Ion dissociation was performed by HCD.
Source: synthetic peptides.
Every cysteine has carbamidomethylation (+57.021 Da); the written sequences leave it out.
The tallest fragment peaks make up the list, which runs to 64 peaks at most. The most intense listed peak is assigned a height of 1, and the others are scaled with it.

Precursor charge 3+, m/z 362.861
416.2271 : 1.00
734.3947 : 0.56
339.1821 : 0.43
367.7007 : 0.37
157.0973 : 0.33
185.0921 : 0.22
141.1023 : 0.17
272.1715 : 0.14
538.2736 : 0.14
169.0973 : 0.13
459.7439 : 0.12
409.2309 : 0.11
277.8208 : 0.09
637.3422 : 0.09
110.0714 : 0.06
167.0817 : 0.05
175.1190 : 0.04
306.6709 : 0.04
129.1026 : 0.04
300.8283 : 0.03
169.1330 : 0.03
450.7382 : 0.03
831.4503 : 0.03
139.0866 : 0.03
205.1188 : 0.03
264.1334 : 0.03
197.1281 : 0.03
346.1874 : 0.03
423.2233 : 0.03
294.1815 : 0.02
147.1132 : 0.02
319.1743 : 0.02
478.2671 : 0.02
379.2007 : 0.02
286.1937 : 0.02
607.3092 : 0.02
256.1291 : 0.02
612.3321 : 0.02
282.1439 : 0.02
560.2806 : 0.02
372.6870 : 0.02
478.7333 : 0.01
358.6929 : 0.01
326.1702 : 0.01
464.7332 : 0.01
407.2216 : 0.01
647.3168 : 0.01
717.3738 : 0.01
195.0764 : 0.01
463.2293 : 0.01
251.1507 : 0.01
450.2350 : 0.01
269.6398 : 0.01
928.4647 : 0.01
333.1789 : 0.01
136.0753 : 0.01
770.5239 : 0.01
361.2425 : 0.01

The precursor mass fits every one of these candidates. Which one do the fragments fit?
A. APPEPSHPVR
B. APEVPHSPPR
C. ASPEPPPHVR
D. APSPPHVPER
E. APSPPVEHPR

E, peptide APSPPVEHPR.

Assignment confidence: high
Assignments:
m/z 110.0714: imm H
m/z 141.1023: a2
m/z 157.0973: internal PS-28
m/z 167.0817: internal PS-18
m/z 169.0973: b2
m/z 169.1330: internal PV-28
m/z 175.1190: y1
m/z 185.0921: internal PS
m/z 197.1281: internal PV
m/z 205.1188: y3(2+)
m/z 256.1291: b3
m/z 264.1334: internal PSP-18
m/z 269.6398: y4(2+)
m/z 272.1715: y2
m/z 277.8208: y7(3+)
m/z 282.1439: internal PSP
m/z 294.1815: internal PPV
m/z 319.1743: y5(2+)
m/z 326.1702: internal PVE
m/z 339.1821: y9(3+)
m/z 358.6929: y6-18(2+)
m/z 367.7007: y6(2+)
m/z 379.2007: internal PSPP
m/z 407.2216: y7-18(2+)
m/z 409.2309: y3
m/z 416.2271: y7(2+)
m/z 423.2233: internal PPVE
m/z 450.2350: b5
m/z 450.7382: y8-18(2+)
m/z 459.7439: y8(2+)
m/z 463.2293: internal PVEH
m/z 478.2671: internal PSPPV
m/z 538.2736: y4
m/z 560.2806: internal PPVEH
m/z 607.3092: internal PSPPVE
m/z 637.3422: y5
m/z 717.3738: y6-17
m/z 734.3947: y6
m/z 831.4503: y7